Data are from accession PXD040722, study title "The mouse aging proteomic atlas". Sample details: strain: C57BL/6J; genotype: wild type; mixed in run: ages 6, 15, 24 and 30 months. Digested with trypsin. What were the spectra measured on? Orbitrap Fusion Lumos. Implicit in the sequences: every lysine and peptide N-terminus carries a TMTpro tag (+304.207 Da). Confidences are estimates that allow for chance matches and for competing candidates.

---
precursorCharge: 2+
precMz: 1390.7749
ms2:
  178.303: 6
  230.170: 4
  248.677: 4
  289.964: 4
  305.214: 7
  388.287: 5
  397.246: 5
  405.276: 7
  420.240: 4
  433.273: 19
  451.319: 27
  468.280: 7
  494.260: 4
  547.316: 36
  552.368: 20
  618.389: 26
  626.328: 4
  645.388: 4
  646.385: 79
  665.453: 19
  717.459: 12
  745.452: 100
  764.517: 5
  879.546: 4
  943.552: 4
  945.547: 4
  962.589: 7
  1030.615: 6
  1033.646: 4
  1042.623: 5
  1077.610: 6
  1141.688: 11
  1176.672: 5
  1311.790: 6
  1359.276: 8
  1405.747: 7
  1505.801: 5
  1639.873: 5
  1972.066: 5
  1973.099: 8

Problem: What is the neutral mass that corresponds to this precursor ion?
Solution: 2779.535 Da, calculated as (m/z − 1.00728) × 2.

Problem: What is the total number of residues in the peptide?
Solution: Number of residues: 21.

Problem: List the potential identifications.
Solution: QNVVPTVVAVGGDVDM(ox)DVLTK, probability 99%

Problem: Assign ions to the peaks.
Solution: 745.452 b4 | 646.385 b3 | 547.316 b2 | 451.319 y1 | 618.389 a3 | 552.368 y2 | 433.273 b1 | 665.453 y3 | 717.459 a4 | 1141.688 b8 | 962.589 y6-CH4SO | 405.276 a1 | 1405.747 y11-CH4SO | 305.214 intact tag | 468.280 internal PTVVA | 1077.610 y7-CH4SO | 1311.790 b10 | 1176.672 y8-CH4SO | 764.517 y4 | 397.246 internal VVPT | 1042.623 b7 | 943.552 b6 | 879.546 y5